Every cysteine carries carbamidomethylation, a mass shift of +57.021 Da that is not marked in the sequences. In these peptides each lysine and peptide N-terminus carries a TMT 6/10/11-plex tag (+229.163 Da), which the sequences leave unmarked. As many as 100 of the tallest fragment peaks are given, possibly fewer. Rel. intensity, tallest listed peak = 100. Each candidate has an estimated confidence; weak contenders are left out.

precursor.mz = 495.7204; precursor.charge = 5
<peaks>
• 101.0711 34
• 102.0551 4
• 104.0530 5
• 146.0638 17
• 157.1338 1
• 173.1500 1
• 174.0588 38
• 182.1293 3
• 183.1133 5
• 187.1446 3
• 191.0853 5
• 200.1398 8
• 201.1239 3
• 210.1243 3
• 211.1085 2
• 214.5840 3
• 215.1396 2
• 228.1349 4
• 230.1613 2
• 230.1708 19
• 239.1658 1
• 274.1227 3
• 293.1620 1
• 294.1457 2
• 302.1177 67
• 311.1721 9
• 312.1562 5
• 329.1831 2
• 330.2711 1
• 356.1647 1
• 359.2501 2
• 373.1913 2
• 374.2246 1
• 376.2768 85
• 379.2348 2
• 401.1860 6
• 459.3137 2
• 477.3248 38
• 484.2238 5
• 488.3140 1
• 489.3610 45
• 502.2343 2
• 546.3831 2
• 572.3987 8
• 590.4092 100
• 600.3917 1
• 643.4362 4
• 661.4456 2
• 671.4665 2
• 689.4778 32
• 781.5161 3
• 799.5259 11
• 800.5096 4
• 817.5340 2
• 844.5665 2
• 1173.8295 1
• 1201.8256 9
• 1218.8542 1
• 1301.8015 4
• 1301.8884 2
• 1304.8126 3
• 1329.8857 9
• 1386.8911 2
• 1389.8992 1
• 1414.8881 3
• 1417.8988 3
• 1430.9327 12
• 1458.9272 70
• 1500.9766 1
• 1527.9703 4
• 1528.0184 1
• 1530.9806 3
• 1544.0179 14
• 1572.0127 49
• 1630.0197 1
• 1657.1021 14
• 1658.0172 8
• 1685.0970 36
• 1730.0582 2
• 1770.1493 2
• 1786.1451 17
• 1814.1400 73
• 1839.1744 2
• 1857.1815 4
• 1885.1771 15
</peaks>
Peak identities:
y1 +K 376.2768
y2 +T 477.3248
y2²⁺ 239.1658
y3 +L 590.4092
y4 +A 661.4456
b2 +SG 374.2246
b4 +LK 844.5665
b5 +K 1201.8256
b6 +Q 1329.8857
b7 +E 1458.9272
b8 +L 1572.0127
b9 +L 1685.0970
b10 +E 1814.1400
b11 +A 1885.1771
y1-NH3 359.2501
y2-H2O²⁺ 230.1613
y3-H2O 572.3987
y4-H2O 643.4362
a3 459.3137
a5 1173.8295
a6 1301.8884
a7 1430.9327
a8 1544.0179
a9 1657.1021
a10 1786.1451
a11 1857.1815
internal LT-CO 187.1446
internal LT 215.1396
Q immonium 101.0711
E immonium 102.0551
tag ion 230.1708
Call: SGLKKQELLEALTK
Posterior probability: 0.99
Formula: C101[13C]16H204N22[15N]4O30
Error: +0.1 ppm
Intensity explained: 64%
Order not fixed by the main ion series: S1-G2, L3-K4

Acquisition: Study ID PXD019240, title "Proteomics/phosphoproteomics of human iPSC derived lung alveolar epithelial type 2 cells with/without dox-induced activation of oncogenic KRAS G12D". The sample derives from Homo sapiens. Experimental condition: strain: iPSC line with NKX2-1 GFP and SFTPC tdTomato reporters; material: iPSC-derived alveolar epithelial type 2 cells; genotype: doxycycline-inducible KRAS G12D in AAVS1; extract: whole proteome; tmt mix: doxycycline vs vehicle. Digested with trypsin. What were the spectra measured on? Q Exactive HF-X. The peak lists were processed by MaxQuant, which moves fragments of known charge to their 1+ m/z.